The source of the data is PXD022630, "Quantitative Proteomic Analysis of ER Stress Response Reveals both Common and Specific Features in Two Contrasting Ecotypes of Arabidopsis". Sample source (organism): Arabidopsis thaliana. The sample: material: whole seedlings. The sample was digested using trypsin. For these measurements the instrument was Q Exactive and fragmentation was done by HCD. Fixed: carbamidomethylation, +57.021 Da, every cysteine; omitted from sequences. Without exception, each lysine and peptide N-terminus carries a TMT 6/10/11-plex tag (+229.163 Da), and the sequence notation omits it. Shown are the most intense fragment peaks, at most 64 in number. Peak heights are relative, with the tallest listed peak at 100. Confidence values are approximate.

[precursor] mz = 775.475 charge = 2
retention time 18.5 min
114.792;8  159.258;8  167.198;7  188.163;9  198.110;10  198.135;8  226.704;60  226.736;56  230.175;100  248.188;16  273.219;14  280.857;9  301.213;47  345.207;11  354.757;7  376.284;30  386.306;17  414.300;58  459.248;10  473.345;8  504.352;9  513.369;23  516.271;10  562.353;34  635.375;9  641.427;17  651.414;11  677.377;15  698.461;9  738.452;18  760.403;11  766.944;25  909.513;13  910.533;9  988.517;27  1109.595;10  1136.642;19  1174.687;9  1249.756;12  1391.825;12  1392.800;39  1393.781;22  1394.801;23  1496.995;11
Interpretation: AIVQGNSFQK
Conf.: almost certain
Other contenders: none
Modified residues: only the fixed ones | Molecular formula: C64[13C]8H118N16[15N]2O19 | Calculated monoisotopic mass: 1548.9030 Da | Intensity explained: 48% | Bonds covered: 9 of 9 | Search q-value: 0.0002 | Observed mass: 1548.935 Da | Order not shown by the fragments: none
What each peak is: 230.175 [cleaved tag], 414.300 [b(2)], 301.213 [b(1)], 376.284 [y(1)], 766.944 [prec-NH3++], 513.369 [b(3)], 1136.642 [y(8)], 738.452 [y(4)], 386.306 [a(2)], 641.427 [b(4)], 273.219 [a(1)], 909.513 [y(6)], 1249.756 [y(9)], 651.414 [y(3)], 698.461 [b(5)], 1174.687 [b(9)], 504.352 [y(2)]